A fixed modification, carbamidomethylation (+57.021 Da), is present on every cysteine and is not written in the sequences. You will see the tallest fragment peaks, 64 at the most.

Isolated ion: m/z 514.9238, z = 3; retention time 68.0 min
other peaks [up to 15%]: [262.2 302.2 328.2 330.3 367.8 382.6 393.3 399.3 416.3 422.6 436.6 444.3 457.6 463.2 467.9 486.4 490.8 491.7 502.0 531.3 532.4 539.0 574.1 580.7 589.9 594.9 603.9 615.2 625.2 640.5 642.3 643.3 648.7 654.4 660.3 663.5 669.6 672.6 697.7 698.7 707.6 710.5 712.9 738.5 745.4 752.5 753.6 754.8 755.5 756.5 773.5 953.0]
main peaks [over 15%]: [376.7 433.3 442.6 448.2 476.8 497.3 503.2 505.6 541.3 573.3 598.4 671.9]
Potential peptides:
* EAFNESIPHTIER - 0.50
* EAFNESIPHTLER - 0.50
These differ only by I and L, which have the same mass.
Fragment assignments (top candidate): 367.8 = y6-H2O^2; 376.7 = y6^2; 399.3 = y3-H2O or y10^3; 433.3 = y7^2; 448.2 = y11^3; 476.8 = y8^2; 532.4 = y9-H2O^2; 541.3 = y9^2; 573.3 = b5-H2O; 598.4 = y10^2; 660.3 = b6-H2O; 671.9 = y11^2; 752.5 = y6; 753.6 = y6 13C

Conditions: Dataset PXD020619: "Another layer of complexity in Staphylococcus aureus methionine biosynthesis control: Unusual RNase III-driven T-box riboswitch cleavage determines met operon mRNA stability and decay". Taxon: Staphylococcus aureus subsp. aureus str. Newman. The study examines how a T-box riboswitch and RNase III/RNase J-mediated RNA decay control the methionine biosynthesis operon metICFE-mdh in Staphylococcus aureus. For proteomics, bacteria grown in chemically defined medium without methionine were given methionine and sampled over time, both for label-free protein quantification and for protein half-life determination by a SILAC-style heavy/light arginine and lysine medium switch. Peptides were generated by digestion with trypsin. These are CID spectra. Expect fragment mass errors of up to 0.5 m/z.